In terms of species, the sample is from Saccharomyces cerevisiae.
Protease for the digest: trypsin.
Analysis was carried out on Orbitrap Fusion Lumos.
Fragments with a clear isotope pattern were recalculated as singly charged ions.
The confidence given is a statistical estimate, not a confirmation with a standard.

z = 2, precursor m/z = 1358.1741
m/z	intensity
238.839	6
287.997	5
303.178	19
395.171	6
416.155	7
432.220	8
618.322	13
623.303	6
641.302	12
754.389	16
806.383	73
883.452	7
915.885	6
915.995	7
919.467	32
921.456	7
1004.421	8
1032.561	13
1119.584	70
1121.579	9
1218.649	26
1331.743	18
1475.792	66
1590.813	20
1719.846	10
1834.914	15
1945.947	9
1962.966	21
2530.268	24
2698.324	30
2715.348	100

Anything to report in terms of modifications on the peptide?
No, there is none to report.

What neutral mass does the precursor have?
That works out to 2714.334 Da: (m/z − 1.00728) × 2.

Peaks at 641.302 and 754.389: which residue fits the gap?
It works out to 113.087, which fits leucine or isoleucine (L/I) (residue mass 113.084).

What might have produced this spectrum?
WPGATQIQNEDGSLVSLIGMSVEQR
Assignment confidence: 99%

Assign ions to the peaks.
{"precursor+": 2715.35, "y7+": 806.38, "y10+": 1119.58, "y14+": 1475.79, "y8+": 919.47, "y11+": 1218.65, "y15+": 1590.81, "y2+": 303.18, "y12+": 1331.74, "b7+": 754.39, "y9+": 1032.56, "y5+": 618.32, "b6+": 641.30, "y16+": 1719.85, "y3+": 432.22}